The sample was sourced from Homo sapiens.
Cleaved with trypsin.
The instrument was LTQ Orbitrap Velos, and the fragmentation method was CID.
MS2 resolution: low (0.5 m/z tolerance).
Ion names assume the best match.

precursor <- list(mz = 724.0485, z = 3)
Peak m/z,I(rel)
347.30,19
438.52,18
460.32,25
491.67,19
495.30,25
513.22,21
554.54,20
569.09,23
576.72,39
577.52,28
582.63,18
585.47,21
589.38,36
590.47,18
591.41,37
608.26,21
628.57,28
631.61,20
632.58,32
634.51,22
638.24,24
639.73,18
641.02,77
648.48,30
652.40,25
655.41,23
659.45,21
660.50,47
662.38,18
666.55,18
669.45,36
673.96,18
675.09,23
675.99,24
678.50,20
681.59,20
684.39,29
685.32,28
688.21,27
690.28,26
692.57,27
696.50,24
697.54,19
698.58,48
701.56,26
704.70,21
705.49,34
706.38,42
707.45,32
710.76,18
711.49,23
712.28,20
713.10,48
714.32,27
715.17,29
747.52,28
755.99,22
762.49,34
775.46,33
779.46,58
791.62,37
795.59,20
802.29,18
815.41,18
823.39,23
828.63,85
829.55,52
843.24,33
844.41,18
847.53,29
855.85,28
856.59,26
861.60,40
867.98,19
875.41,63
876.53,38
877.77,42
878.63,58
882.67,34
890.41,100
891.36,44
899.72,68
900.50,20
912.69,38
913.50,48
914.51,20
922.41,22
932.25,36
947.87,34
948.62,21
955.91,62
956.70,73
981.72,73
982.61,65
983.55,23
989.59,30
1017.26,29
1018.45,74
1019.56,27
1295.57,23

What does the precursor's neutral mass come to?
2169.124 Da, where the mass equals 3 times (m/z − 1.00728).

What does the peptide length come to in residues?
The peptide has 19 residues.

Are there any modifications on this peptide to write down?
No, nothing to report.

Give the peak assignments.
347.30 (y3+), 438.52 (b8++), 460.32 (y4+), 495.30 (b9++), 576.72 (b10++), 589.38 (y5+), 590.47 (y5+ isotope), 591.41 (y10++), 641.02 (b11++), 648.48 (y11++), 660.50 (y6+), 681.59 (y18+++), 698.58 (b12++), 704.70 (y12++), 755.99 (b13++), 762.49 (b7+), 775.46 (y7+), 791.62 (b14++), 855.85 (b15++), 867.98 (y15++), 875.41 (b8+), 876.53 (b8+ isotope), 890.41 (y8+), 891.36 (y8+ isotope), 912.69 (b16++), 947.87 (b17++), 989.59 (b9+), 1018.45 (y9+), 1019.56 (y9+ isotope), 1295.57 (y11+)

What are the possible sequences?
KHAVVNLINYQDDAELATR [99%]

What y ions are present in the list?
y3, y4, y5, y6, y7, y8, y9, y10, y11, y12, y15 and y18.

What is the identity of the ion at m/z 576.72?
Ion: b10++. m/z: 576.72. Corresponds to the first 10 residues (KHAVVNLINY), charge 2+.

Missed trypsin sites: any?
Missed cleavages: 1; C-terminal to K1.